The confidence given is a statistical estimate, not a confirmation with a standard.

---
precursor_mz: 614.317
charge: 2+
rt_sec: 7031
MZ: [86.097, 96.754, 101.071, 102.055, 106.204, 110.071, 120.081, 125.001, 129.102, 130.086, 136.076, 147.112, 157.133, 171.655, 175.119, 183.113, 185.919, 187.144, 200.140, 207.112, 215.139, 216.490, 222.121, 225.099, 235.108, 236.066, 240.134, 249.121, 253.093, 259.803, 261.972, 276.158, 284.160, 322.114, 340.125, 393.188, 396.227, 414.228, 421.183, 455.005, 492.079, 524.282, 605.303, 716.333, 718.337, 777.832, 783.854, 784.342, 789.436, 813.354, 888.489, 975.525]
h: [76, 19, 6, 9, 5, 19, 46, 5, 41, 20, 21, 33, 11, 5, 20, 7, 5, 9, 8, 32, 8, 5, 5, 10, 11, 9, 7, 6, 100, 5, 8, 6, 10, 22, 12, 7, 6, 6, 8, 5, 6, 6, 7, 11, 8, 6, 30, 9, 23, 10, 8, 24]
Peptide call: DHSVIESALEK (confidence 99%)
Formula: C52H86N14O20
Bond coverage: 5 of 10
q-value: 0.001
Order not fixed by the main ion series: D1-H2, I5-L9
Peak assignments: 147.11 [y1] | 276.16 [y2] | 789.44 [y7] | 888.49 [y8] | 975.53 [y9] | 253.09 [b2] | 340.13 [b3] | 129.10 [y1-18] | 130.09 [y1-17] | 322.11 [b3-18] | 421.18 [b4-18] | 225.10 [a2] | 605.30 [p-18^2] | 86.10 [imm L/I] | 102.06 [imm E] | 110.07 [imm H]

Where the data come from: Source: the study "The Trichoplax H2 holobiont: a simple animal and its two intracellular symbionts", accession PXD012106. Sampled organism(s): Trichoplax sp. H2. Sample details: material: whole animals. Proteins were subjected to digestion with trypsin. Instrument and fragmentation method: Q Exactive, HCD.